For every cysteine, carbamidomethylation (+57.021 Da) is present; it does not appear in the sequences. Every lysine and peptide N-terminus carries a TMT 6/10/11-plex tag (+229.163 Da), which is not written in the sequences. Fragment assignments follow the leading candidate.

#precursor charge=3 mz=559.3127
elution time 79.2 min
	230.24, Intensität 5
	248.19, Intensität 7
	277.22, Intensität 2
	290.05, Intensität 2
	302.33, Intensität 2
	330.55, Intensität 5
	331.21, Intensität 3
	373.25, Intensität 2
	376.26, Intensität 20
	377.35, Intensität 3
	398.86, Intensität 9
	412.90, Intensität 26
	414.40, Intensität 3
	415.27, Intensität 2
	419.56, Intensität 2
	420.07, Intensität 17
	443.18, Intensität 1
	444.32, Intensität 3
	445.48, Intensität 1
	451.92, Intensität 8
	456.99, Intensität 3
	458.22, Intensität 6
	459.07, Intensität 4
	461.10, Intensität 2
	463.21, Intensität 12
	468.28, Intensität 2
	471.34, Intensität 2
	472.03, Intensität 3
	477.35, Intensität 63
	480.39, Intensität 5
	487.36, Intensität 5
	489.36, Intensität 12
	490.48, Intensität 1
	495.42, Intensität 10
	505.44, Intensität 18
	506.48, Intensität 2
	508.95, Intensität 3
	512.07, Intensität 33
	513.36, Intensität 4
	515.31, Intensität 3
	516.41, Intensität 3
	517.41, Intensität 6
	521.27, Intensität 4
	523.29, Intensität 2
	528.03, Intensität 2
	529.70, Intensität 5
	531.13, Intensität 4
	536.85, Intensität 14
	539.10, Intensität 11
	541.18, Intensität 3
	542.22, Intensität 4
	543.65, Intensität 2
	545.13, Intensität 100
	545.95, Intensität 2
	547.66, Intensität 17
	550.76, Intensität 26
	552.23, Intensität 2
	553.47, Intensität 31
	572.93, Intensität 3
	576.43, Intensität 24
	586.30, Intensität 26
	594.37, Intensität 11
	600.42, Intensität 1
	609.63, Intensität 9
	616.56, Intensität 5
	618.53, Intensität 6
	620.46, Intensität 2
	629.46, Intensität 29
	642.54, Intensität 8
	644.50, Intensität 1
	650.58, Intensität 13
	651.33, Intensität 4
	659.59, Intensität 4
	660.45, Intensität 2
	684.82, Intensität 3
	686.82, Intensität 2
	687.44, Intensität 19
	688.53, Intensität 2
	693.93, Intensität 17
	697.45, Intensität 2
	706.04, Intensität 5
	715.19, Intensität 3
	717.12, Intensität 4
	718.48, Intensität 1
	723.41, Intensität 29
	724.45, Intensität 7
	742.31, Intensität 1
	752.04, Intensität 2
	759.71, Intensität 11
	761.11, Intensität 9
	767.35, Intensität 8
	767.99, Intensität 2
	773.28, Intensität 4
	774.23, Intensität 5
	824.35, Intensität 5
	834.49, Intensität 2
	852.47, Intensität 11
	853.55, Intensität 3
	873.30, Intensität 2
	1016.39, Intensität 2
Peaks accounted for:
* 376.26 = y1 +K
* 505.44 = y2 +E
* 576.43 = y3 +A
* 723.41 = y4 +F
* 852.47 = y5 +E
* 495.42 = y6++ +H
* 687.44 = b4
* 412.90 = b5++ +H
* 477.35 = b6++ +E
* 550.76 = b7++ +F
* 586.30 = b8++ +A
* 487.36 = y2-H2O
* 834.49 = y5-H2O
* 553.47 = precursor-H2O+++
* 377.35 = y1 isotope
* 506.48 = y2 isotope
* 688.53 = b4 isotope
* 724.45 = y4 isotope
* 853.55 = y5 isotope
Plausible peptides:
1) ICLAHEFAEK, firm, 99%
Formula: C70[13C]8H124N16[15N]2O20S; Monoisotopic mass: 1674.9169 Da; Matched intensity: 38%; Bond coverage: 6 of 9; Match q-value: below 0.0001

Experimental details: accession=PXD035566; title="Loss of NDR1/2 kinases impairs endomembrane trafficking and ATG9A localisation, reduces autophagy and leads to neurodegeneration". The sample was taken from Mus musculus. Proteolysis: trypsin. Instrument: Orbitrap Eclipse; fragmentation: CID. Expect fragment mass errors of up to 0.5 m/z.